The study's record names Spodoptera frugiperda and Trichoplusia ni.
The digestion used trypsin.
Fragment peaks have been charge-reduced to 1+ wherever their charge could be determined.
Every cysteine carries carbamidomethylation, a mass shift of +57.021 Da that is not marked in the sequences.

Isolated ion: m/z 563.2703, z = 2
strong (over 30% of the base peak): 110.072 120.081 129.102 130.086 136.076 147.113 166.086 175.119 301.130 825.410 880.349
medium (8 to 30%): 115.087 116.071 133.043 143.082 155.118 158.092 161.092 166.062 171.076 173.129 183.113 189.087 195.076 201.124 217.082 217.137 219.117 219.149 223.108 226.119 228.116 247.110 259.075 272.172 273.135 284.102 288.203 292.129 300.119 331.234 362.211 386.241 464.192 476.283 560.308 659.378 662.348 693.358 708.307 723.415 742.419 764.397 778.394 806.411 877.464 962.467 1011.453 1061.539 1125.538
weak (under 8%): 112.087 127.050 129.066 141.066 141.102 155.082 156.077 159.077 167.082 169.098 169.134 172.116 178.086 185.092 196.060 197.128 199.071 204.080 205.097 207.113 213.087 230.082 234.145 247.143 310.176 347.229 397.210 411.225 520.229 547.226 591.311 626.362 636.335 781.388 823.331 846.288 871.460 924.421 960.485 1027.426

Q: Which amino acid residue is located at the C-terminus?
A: R, that is, arginine.

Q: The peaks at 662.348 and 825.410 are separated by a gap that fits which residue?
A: The spacing of 163.062 matches tyrosine (Y), whose residue mass is 163.063.

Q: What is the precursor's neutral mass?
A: Neutral mass: 1124.526 Da; formula: (m/z − 1.00728) × 2.

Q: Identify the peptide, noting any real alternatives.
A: {"YHYADSTLR": "very high, 99%"}

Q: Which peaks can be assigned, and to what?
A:
175.119: y1
288.203: y2
476.283: y4
591.311: y5
662.348: y6
825.410: y7
962.467: y8
301.130: b2
464.192: b3
158.092: y1-NH3
273.135: a2
1125.538: parent
110.072: H immonium
112.087: R-NH3 immonium
136.076: Y immonium

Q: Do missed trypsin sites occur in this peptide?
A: Count: 0.

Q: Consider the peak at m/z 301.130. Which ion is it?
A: m/z 301.130 is due to b2, that is, the first 2 residues (YH), charge 1+.